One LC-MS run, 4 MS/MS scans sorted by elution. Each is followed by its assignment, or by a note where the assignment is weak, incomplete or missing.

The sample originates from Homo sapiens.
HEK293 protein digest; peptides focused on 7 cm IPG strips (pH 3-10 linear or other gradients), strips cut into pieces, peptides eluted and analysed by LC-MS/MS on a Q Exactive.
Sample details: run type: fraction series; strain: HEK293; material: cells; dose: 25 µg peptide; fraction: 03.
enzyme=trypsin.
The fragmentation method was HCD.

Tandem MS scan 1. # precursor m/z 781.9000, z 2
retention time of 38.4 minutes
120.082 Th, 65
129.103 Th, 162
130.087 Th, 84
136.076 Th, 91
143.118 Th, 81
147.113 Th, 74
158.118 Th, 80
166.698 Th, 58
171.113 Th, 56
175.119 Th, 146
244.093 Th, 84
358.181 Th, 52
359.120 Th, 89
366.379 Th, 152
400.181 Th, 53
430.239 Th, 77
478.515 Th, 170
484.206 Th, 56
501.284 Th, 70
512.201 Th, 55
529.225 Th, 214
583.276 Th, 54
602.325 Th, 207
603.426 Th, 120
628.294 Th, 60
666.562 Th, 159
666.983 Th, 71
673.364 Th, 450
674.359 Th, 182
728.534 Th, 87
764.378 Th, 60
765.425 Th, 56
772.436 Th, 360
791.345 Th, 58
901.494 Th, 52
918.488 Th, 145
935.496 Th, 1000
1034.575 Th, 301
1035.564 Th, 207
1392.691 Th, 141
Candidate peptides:
#1 AVDNQ(+0.98)VYVATASPAR: fairly confident
#2 AVDN(+0.98)QVYVATASPAR: doubtful
The doubt is over which residue is modified.
Fragment matches for the leading candidate:
120.082 Th, 65 "?"
129.103 Th, 162 "?"
130.087 Th, 84 "?"
136.076 Th, 91 "immonium Y"
143.118 Th, 81 "a2"
147.113 Th, 74 "?"
158.118 Th, 80 "?"
166.698 Th, 58 "?"
171.113 Th, 56 "b2"
175.119 Th, 146 "y1"
244.093 Th, 84 "NQ(+0.98) internal"
358.181 Th, 52 "?"
359.120 Th, 89 "DNQ(+0.98) internal"
366.379 Th, 152 "?"
400.181 Th, 53 "b4"
430.239 Th, 77 "y4"
478.515 Th, 170 "?"
484.206 Th, 56 "?"
501.284 Th, 70 "y5"
512.201 Th, 55 "b5-NH3"
529.225 Th, 214 "b5"
583.276 Th, 54 "?"
602.325 Th, 207 "y6"
603.426 Th, 120 "?"
628.294 Th, 60 "b6"
666.562 Th, 159 "?"
666.983 Th, 71 "?"
673.364 Th, 450 "y7"
674.359 Th, 182 "?"
728.534 Th, 87 "?"
764.378 Th, 60 "?"
765.425 Th, 56 "?"
772.436 Th, 360 "y8"
791.345 Th, 58 "b7"
901.494 Th, 52 "?"
918.488 Th, 145 "?"
935.496 Th, 1000 "y9"
1034.575 Th, 301 "y10"
1035.564 Th, 207 "?"
1392.691 Th, 141 "y13"

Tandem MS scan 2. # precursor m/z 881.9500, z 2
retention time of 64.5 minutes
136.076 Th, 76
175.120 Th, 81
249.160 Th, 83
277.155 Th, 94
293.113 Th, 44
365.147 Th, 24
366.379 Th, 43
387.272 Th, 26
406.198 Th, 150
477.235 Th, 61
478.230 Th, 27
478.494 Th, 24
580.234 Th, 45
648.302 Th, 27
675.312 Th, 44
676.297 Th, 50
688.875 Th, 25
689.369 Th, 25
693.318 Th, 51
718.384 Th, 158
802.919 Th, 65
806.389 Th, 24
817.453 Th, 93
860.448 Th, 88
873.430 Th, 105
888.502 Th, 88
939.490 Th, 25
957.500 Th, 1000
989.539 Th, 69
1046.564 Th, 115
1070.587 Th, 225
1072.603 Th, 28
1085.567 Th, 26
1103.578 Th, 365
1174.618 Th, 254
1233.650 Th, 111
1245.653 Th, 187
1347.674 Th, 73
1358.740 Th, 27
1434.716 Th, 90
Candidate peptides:
#1 ISQSNYIPTQ(+0.98)QDVLR: tentative
#2 ISQSNYIPTQQ(+0.98)DVLR: tentative
The doubt is over which residue is modified.
Fragment matches for the leading candidate:
136.076 Th, 76 "immonium Y"
175.120 Th, 81 "y1"
249.160 Th, 83 "YI-CO internal"
277.155 Th, 94 "YI internal"
293.113 Th, 44 "?"
365.147 Th, 24 "SNY internal"
366.379 Th, 43 "?"
387.272 Th, 26 "y3"
406.198 Th, 150 "?"
477.235 Th, 61 "?"
478.230 Th, 27 "SNYI internal"
478.494 Th, 24 "?"
580.234 Th, 45 "?"
648.302 Th, 27 "?"
675.312 Th, 44 "b6-H2O"
676.297 Th, 50 "b6-NH3"
688.875 Th, 25 "?"
689.369 Th, 25 "?"
693.318 Th, 51 "b6"
718.384 Th, 158 "?"
802.919 Th, 65 "?"
806.389 Th, 24 "b7"
817.453 Th, 93 "?"
860.448 Th, 88 "y7"
873.430 Th, 105 "precursor-NH3 2+"
888.502 Th, 88 "?"
939.490 Th, 25 "y8-H2O"
957.500 Th, 1000 "y8"
989.539 Th, 69 "?"
1046.564 Th, 115 "?"
1070.587 Th, 225 "y9"
1072.603 Th, 28 "?"
1085.567 Th, 26 "?"
1103.578 Th, 365 "?"
1174.618 Th, 254 "?"
1233.650 Th, 111 "y10"
1245.653 Th, 187 "?"
1347.674 Th, 73 "y11"
1358.740 Th, 27 "?"
1434.716 Th, 90 "y12"

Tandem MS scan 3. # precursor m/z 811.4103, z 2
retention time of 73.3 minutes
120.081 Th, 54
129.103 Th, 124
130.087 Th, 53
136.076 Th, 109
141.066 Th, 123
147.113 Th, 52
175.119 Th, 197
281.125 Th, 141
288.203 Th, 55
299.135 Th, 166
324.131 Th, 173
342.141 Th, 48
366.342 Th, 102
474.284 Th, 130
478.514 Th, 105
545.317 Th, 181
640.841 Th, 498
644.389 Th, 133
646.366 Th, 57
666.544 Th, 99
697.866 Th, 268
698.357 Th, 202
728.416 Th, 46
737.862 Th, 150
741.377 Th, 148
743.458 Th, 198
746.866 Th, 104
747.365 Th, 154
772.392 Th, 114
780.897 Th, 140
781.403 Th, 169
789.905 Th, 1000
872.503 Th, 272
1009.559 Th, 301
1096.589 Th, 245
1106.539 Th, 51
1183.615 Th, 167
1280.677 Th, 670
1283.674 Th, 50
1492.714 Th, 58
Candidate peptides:
#1 (+43.01)-PSNPSSHEVVAWIR: confident
Fragment matches:
120.081 Th, 54 "?"
129.103 Th, 124 "?"
130.087 Th, 53 "?"
136.076 Th, 109 "?"
141.066 Th, 123 "b1"
147.113 Th, 52 "?"
175.119 Th, 197 "y1"
281.125 Th, 141 "SNP-H2O internal"
288.203 Th, 55 "y2"
299.135 Th, 166 "SNP internal"
324.131 Th, 173 "b3-H2O"
342.141 Th, 48 "b3"
366.342 Th, 102 "?"
474.284 Th, 130 "y3"
478.514 Th, 105 "?"
545.317 Th, 181 "y4"
640.841 Th, 498 "y11 2+"
644.389 Th, 133 "y5"
646.366 Th, 57 "?"
666.544 Th, 99 "?"
697.866 Th, 268 "y12 2+"
698.357 Th, 202 "?"
728.416 Th, 46 "?"
737.862 Th, 150 "?"
741.377 Th, 148 "y13 2+"
743.458 Th, 198 "y6"
746.866 Th, 104 "?"
747.365 Th, 154 "?"
772.392 Th, 114 "?"
780.897 Th, 140 "?"
781.403 Th, 169 "?"
789.905 Th, 1000 "?"
872.503 Th, 272 "y7"
1009.559 Th, 301 "y8"
1096.589 Th, 245 "y9"
1106.539 Th, 51 "?"
1183.615 Th, 167 "y10"
1280.677 Th, 670 "y11"
1283.674 Th, 50 "?"
1492.714 Th, 58 "?"

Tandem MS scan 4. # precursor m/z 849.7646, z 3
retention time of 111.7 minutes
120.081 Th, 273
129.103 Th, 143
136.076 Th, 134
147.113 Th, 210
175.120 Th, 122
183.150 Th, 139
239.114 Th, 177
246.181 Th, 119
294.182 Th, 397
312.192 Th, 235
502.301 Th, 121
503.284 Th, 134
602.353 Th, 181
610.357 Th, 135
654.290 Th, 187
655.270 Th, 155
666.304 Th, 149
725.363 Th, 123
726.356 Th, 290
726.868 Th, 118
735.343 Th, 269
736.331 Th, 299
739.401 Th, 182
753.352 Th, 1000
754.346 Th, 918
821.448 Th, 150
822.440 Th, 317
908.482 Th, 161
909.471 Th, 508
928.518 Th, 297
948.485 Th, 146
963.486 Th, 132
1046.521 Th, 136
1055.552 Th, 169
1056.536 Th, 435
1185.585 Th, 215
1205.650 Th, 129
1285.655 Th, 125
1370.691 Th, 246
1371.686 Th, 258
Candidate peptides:
#1 THTQDAVPLTLGQEFSGYVQQ(+0.98)VK: tentative
#2 THTQDAVPLTLGQEFSGYVQ(+0.98)QVK: tentative
The doubt is over which residue is modified.
Fragment matches for the leading candidate:
120.081 Th, 273 "immonium F"
129.103 Th, 143 "y1-H2O"
136.076 Th, 134 "immonium Y"
147.113 Th, 210 "y1"
175.120 Th, 122 "?"
183.150 Th, 139 "?"
239.114 Th, 177 "b2"
246.181 Th, 119 "y2"
294.182 Th, 397 "PLT-H2O internal"
312.192 Th, 235 "PLT internal"
502.301 Th, 121 "?"
503.284 Th, 134 "y4"
602.353 Th, 181 "y5"
610.357 Th, 135 "PLTLGQ internal"
654.290 Th, 187 "b6"
655.270 Th, 155 "?"
666.304 Th, 149 "?"
725.363 Th, 123 "a7"
726.356 Th, 290 "?"
726.868 Th, 118 "?"
735.343 Th, 269 "b7-H2O"
736.331 Th, 299 "b7-NH3"
739.401 Th, 182 "?"
753.352 Th, 1000 "b7"
754.346 Th, 918 "?"
821.448 Th, 150 "?"
822.440 Th, 317 "y7"
908.482 Th, 161 "?"
909.471 Th, 508 "y8"
928.518 Th, 297 "?"
948.485 Th, 146 "?"
963.486 Th, 132 "b9"
1046.521 Th, 136 "b10-H2O"
1055.552 Th, 169 "?"
1056.536 Th, 435 "y9"
1185.585 Th, 215 "y10"
1205.650 Th, 129 "?"
1285.655 Th, 125 "?"
1370.691 Th, 246 "?"
1371.686 Th, 258 "?"